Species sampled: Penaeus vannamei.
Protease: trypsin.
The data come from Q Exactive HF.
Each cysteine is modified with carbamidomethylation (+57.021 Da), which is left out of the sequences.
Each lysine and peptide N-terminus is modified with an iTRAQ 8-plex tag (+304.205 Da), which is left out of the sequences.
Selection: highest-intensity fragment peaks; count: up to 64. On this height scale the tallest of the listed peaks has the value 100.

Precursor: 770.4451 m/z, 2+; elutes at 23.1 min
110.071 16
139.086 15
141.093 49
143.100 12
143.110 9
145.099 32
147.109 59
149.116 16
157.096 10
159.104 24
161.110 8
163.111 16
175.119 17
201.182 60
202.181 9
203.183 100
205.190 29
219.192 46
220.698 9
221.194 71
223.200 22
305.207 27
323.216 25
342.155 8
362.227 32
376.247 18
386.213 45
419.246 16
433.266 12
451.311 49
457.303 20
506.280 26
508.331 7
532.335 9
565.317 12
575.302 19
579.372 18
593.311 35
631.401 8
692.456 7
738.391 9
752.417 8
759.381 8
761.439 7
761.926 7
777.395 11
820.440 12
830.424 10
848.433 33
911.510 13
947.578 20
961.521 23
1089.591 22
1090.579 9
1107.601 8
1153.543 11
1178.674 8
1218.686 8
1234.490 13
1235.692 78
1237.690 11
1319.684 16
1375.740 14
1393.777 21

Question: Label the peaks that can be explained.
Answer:
451.311	y1 +K
579.372	y2 +Q
692.456	y3 +L
947.578	y6 +PSA
1178.674	y9 +GSS
362.227	b1 +G
419.246	b2 +G
506.280	b3 +S
593.311	b4 +S
777.395	b6 +PS
848.433	b7 +A
961.521	b8 +L
1089.591	b9 +Q
575.302	b4-H2O
759.381	b6-H2O
830.424	b7-H2O
565.317	a4
820.440	a7
761.439	p-H2O(2+)
761.926	p-NH3(2+)

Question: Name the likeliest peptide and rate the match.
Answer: {"GGSSPSALQK": 0.99}